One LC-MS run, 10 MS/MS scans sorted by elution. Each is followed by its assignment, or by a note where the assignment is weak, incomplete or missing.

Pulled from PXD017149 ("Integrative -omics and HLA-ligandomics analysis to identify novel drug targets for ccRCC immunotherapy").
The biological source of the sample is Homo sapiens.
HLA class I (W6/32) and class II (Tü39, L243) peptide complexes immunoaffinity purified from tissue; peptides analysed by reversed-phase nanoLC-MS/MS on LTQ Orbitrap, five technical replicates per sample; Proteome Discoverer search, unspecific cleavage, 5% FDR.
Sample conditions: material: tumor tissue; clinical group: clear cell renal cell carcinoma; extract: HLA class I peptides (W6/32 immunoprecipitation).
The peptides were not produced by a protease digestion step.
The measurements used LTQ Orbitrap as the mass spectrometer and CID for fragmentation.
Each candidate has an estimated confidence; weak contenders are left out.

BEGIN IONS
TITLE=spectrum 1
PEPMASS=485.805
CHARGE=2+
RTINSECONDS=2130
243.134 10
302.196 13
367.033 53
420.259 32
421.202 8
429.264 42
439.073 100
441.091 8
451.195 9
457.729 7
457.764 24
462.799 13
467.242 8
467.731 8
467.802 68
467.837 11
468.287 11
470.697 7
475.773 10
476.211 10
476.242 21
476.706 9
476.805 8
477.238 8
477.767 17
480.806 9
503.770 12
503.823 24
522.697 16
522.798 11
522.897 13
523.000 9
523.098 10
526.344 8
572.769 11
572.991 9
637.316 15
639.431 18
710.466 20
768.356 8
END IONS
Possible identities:
  LQRKIAEL (0.90)
  LQRKLAEL (0.05)
Leucine and isoleucine cannot be told apart here.
Calculated monoisotopic mass: 969.5971 Da
Ions assigned (top candidate):
243.134,y2-H2O
420.259,b7^2
429.264,y7^2
476.805,p-H2O^2
526.344,b4
639.431,b5
710.466,b6

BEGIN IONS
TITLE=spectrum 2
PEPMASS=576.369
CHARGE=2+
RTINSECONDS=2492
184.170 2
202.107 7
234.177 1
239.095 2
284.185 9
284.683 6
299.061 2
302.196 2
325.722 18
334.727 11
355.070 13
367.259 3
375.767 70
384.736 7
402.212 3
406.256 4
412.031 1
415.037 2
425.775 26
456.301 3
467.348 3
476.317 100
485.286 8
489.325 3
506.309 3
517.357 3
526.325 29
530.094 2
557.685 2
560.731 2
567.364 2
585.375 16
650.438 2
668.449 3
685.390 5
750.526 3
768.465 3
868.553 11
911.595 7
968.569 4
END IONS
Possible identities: no confident match

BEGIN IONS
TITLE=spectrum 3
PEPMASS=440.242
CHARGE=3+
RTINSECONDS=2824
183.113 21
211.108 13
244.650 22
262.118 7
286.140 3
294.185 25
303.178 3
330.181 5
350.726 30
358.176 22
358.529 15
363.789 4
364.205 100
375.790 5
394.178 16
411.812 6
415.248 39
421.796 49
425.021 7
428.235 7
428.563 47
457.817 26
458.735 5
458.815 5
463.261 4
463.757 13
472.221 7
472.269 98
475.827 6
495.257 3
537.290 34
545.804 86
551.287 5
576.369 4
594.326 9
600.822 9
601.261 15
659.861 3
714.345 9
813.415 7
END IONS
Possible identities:
  EVFNELVGKQR (0.99)
Calculated monoisotopic mass: 1317.7041 Da; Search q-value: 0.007; Source protein: Integrin beta-1 (ITGB1, P05556)
Ions assigned:
211.108,b2-H2O
244.650,y4^2
262.118,FN internal
294.185,y5^2
303.178,y2
350.726,y6^2
358.176,b3-H2O
364.205,y9^3
415.248,y7^2
463.261,y8-H2O^2
463.757,y8-NH3^2
472.221,b4-H2O
472.269,y8^2
537.290,y9-NH3^2
545.804,y9^2
601.261,b5-H2O
659.861,p^2
714.345,b6-H2O
813.415,b7-H2O

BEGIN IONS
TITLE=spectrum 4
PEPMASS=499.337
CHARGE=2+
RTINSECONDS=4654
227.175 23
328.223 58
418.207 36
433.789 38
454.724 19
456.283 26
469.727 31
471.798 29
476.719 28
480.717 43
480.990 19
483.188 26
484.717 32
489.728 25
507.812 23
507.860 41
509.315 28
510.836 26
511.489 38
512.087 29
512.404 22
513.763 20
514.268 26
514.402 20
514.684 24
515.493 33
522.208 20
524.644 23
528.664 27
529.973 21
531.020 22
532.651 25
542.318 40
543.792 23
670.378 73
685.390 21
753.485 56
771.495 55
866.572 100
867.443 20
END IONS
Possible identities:
  LLLKGDILL (0.60)
Ions assigned:
227.175,b2
433.789,b8^2
753.485,b7
771.495,y7
866.572,b8

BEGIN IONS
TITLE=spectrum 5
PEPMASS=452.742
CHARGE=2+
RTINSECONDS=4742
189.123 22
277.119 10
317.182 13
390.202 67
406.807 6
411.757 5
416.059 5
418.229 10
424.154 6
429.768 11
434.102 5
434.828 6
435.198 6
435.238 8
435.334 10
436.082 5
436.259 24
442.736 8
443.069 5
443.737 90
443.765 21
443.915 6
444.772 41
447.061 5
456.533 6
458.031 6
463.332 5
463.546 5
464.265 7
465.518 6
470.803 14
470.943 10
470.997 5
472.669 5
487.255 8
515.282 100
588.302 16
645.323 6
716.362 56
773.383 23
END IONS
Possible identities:
  FELPTGAGL (0.99)
Calculated monoisotopic mass: 903.4702 Da; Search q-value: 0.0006; Source protein: Apolipoprotein B-100 (APOB, P04114)
Ions assigned:
189.123,y2
277.119,b2
317.182,y4
390.202,b3
418.229,y5
443.737,p-H2O^2
487.255,b4
515.282,y6
588.302,b5
645.323,b6
716.362,b7
773.383,b8

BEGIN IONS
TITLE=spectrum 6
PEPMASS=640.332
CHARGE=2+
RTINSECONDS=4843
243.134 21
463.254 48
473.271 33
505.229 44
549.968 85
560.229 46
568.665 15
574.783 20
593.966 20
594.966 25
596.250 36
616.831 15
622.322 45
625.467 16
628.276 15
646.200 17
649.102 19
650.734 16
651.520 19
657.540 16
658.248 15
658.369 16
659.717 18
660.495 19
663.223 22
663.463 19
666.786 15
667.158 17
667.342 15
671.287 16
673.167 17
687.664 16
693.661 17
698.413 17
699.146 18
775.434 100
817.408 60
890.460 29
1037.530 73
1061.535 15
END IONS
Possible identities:
  IEFDPSKPFSL (0.98)
Calculated monoisotopic mass: 1278.6496 Da; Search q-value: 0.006; Source protein: DNA repair endonuclease XPF (ERCC4, Q92889)
Ions assigned:
243.134,b2
463.254,y4
505.229,b4
574.783,b10^2
775.434,y7
817.408,b7
890.460,y8
1037.530,y9
1061.535,b9

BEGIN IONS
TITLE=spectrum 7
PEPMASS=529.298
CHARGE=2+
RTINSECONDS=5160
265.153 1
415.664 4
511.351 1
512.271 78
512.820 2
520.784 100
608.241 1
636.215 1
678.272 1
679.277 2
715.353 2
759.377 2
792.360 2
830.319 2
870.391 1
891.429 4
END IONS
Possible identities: not identified

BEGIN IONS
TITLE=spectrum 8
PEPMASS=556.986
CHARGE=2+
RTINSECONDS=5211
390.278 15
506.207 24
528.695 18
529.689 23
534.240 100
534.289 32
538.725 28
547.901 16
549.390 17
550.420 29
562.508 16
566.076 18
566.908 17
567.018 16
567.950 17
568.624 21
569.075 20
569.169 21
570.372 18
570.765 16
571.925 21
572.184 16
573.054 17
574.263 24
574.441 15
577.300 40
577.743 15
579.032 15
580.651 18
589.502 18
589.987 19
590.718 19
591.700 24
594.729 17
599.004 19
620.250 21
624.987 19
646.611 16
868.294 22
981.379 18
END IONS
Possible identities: no peptide assigned

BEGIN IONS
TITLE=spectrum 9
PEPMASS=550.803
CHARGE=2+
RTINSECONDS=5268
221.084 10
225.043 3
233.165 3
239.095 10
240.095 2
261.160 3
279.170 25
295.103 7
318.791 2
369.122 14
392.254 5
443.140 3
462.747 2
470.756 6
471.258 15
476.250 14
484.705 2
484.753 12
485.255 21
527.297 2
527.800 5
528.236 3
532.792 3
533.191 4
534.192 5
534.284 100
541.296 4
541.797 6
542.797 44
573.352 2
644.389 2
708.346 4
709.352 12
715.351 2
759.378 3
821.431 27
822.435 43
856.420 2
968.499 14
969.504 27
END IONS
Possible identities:
  TEDHLLLFL (0.65)
Ions assigned:
261.160,y2-H2O
279.170,y2
392.254,y3
476.250,b8-H2O^2
485.255,b8^2
541.797,p-H2O^2
709.352,b6
822.435,b7
969.504,b8

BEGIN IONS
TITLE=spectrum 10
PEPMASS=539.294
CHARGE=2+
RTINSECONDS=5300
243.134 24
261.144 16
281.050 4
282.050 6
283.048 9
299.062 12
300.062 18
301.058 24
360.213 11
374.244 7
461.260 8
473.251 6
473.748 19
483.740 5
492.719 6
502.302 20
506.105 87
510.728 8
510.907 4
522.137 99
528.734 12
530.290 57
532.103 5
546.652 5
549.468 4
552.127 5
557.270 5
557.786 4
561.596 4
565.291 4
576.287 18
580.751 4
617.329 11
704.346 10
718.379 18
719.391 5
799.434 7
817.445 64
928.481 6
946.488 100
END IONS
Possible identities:
  FLLQDTVEL (0.99)
Calculated monoisotopic mass: 1076.5754 Da; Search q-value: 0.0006; Source protein: Eukaryotic translation initiation factor 4 gamma 2 (EIF4G2, P78344)
Ions assigned:
243.134,y2-H2O
261.144,y2
360.213,y3
374.244,b3
461.260,y4
502.302,b4
530.290,p-H2O^2
576.287,y5
617.329,b5
704.346,y6
718.379,b6
799.434,b7-H2O
817.445,b7
928.481,b8-H2O
946.488,b8